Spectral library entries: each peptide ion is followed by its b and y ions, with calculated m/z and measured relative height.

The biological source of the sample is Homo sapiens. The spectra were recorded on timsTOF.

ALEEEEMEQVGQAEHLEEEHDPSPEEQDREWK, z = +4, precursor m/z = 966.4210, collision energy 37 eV
(309.672 0.76) = y4(2+)
(314.171 0.89) = b3
(333.192 0.48) = y2
(443.214 0.77) = b4
(572.256 0.84) = b5
(700.826 1.00) = y11(2+)
(701.299 0.62) = b6
(832.339 0.62) = b7
(961.382 0.29) = b8
(1089.440 0.39) = b9
(1145.504 1.00) = y18(2+)
(1188.509 0.33) = b10
(1303.591 0.68) = y10

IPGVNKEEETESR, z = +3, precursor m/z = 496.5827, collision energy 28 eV
(262.151 0.42) = y2
(481.277 0.34) = b5
(492.241 0.39) = y4
(561.257 1.00) = y9(2+)
(621.284 0.58) = y5
(639.302 0.72) = y11(2+)
(657.315 0.28) = b12(2+)
(687.828 0.53) = y12(2+)
(750.326 0.55) = y6
(879.369 0.41) = y7

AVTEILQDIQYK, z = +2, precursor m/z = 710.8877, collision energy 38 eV
(272.160 0.20) = b3
(310.176 0.23) = y2
(401.203 0.38) = b4
(438.235 0.29) = y3
(514.287 0.15) = b5
(551.319 0.27) = y4
(627.371 0.10) = b6
(666.346 0.44) = y5
(755.430 0.09) = b7
(794.404 0.39) = y6
(907.488 1.00) = y7
(1020.572 0.26) = y8
(1149.615 0.20) = y9
(1250.663 0.30) = y10

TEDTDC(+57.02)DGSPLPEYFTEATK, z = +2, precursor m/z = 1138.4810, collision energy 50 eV
(549.288 0.56) = y5
(562.199 0.19) = b5
(696.356 0.52) = y6
(722.230 1.00) = b6
(837.257 0.23) = b7
(981.310 0.43) = b9
(1085.515 0.64) = y9
(1295.652 0.23) = y11

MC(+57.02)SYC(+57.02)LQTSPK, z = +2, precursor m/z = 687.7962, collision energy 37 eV
(244.166 0.54) = y2
(292.078 0.39) = b2
(331.198 0.32) = y3
(379.110 0.45) = b3
(432.245 0.38) = y4
(542.174 0.35) = b4
(560.304 1.00) = y5
(673.388 0.46) = y6
(702.204 0.18) = b5
(833.419 0.70) = y7
(996.482 0.44) = y8
(1083.514 0.37) = y9
(1243.545 0.19) = y10

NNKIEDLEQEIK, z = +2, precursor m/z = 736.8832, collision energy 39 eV
(389.239 0.62) = y3
(470.272 1.00) = b4
(517.298 0.90) = y4
(646.341 0.64) = y5
(714.342 1.00) = b6
(759.425 0.75) = y6
(874.452 0.82) = y7
(1003.494 0.70) = y8
(1116.578 0.26) = y9

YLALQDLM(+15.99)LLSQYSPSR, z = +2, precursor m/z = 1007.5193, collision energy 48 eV
(277.155 0.38) = b2
(359.204 1.00) = y3
(446.236 0.36) = y4
(704.361 0.68) = b6
(737.358 0.58) = y6
(817.445 0.94) = b7
(824.390 0.64) = y7
(964.481 0.25) = b8
(1050.558 0.62) = y9
(1197.593 0.52) = y10
(1568.803 0.50) = b13

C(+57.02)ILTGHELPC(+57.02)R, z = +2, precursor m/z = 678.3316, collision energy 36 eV
(274.122 0.86) = b2
(335.150 0.82) = y2
(387.206 0.94) = b3
(432.202 0.92) = y3
(488.254 0.29) = b4
(545.275 0.44) = b5
(545.286 0.57) = y4
(674.329 0.90) = y5
(811.377 0.36) = b7
(811.388 0.64) = y6
(868.409 0.51) = y7
(924.461 0.23) = b8
(969.457 1.00) = y8
(1082.541 0.50) = y9

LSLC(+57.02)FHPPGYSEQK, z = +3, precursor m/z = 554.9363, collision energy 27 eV
(491.246 0.43) = y4
(595.285 0.74) = y10(2+)
(654.309 1.00) = y5
(675.301 0.93) = y11(2+)
(731.843 0.69) = y12(2+)
(758.365 0.35) = b6
(775.359 0.86) = y13(2+)
(808.384 0.30) = y7
(905.436 0.45) = y8

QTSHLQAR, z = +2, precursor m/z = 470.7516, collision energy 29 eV
(374.215 0.12) = y3
(454.204 0.52) = b4
(487.299 0.46) = y4
(624.358 0.42) = y5
(711.390 1.00) = y6
(812.437 0.12) = y7

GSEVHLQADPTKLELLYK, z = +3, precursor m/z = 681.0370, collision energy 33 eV
(310.176 0.41) = y2
(510.231 0.46) = b5
(552.837 0.08) = y9(2+)
(623.315 0.62) = b6
(688.862 0.35) = b13(2+)
(751.373 0.08) = b7
(753.383 0.79) = b14(2+)
(766.440 0.60) = y13(2+)
(778.471 0.32) = y6
(884.504 0.46) = y15(2+)
(906.566 1.00) = y7
(937.437 0.41) = b9
(949.025 0.27) = y16(2+)
(1104.666 0.60) = y9

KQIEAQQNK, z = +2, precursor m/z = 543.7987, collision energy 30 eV
(389.214 0.26) = y3
(517.273 0.39) = y4
(570.325 0.95) = b5
(588.310 0.35) = y5
(698.383 0.71) = b6
(717.353 1.00) = y6
(826.442 0.28) = b7
(830.437 0.76) = y7
(958.495 0.47) = y8

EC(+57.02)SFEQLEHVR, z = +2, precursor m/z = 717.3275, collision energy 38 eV
(274.187 0.66) = y2
(290.081 0.51) = b2
(377.113 0.58) = b3
(411.246 1.00) = y3
(540.289 0.35) = y4
(653.224 0.30) = b5
(653.373 0.12) = y5
(781.282 0.64) = b6
(781.432 0.75) = y6
(894.366 0.23) = b7
(910.474 0.55) = y7
(1057.542 0.48) = y8
(1144.575 0.35) = y9